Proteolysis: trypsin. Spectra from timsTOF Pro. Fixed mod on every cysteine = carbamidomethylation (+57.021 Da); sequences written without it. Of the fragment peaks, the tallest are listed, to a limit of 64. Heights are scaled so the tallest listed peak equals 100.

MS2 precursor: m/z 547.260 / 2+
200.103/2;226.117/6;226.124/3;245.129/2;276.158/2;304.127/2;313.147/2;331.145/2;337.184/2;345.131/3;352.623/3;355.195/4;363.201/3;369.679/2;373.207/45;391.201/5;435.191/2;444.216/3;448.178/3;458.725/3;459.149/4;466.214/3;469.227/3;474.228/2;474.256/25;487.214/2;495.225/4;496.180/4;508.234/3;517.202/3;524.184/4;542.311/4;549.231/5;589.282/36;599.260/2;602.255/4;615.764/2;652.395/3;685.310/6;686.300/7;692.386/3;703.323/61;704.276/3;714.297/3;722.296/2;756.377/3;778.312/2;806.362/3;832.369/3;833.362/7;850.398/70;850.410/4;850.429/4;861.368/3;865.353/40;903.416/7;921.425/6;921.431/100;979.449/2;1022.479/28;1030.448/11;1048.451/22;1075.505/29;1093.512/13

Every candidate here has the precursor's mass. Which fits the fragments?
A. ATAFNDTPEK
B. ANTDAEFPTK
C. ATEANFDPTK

ATAFNDTPEK (A). Match counts for b and y ions: 9 for A, 1 for B and 3 for C.

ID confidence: 0.99
Fragment ions: 276.158 = y2 | 373.207 = y3 | 474.256 = y4 | 589.282 = y5 | 703.323 = y6 | 850.398 = y7 | 921.431 = y8 | 1022.479 = y9 | 391.201 = b4 | 355.195 = y3-18 | 685.310 = y6-18 | 686.300 = y6-17 | 833.362 = y7-17 | 903.416 = y8-18 | 226.117 = b3-18 | 602.255 = b6-18 | 363.201 = a4 | 1093.512 = p